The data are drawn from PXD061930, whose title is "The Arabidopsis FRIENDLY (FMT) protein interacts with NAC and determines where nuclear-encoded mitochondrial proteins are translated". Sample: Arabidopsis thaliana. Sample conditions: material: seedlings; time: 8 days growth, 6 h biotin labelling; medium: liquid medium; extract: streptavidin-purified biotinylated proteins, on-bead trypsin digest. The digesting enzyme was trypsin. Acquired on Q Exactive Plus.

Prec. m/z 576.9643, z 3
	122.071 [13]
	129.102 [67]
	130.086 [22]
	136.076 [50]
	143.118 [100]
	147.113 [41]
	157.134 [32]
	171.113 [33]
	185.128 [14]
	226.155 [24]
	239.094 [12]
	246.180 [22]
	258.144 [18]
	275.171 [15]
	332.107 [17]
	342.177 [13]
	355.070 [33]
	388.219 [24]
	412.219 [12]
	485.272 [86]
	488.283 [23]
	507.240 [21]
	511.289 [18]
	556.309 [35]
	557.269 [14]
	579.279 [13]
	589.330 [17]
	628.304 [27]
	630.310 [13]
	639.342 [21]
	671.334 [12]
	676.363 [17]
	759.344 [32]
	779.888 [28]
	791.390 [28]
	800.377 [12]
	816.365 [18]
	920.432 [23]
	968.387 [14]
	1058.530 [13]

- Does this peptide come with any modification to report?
  Nope.

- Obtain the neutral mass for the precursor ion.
  By the relation M = (m/z − 1.00728) × 3, M is 1727.871 Da.

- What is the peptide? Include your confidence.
  AVPKADVQEDSTGGVQK
Confidence: high, 99%
Close rivals: none found

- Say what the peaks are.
  129.102	y1-H2O
130.086	y1-NH3
143.118	a2
147.113	y1
171.113	b2
258.144	y2-NH3
275.171	y2
332.107	internal EDS
342.177	internal GGVQ
412.219	internal PKAD
488.283	y5
511.289	internal PKADV
589.330	y6
639.342	internal PKADVQ
676.363	y7
779.888	y15++
791.390	y8
920.432	y9

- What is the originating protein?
  Protein FREE1 (FREE1, Q9ASS2), residues 299 to 315; it is shared, with other genes numbering 3.

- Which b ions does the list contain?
  b2.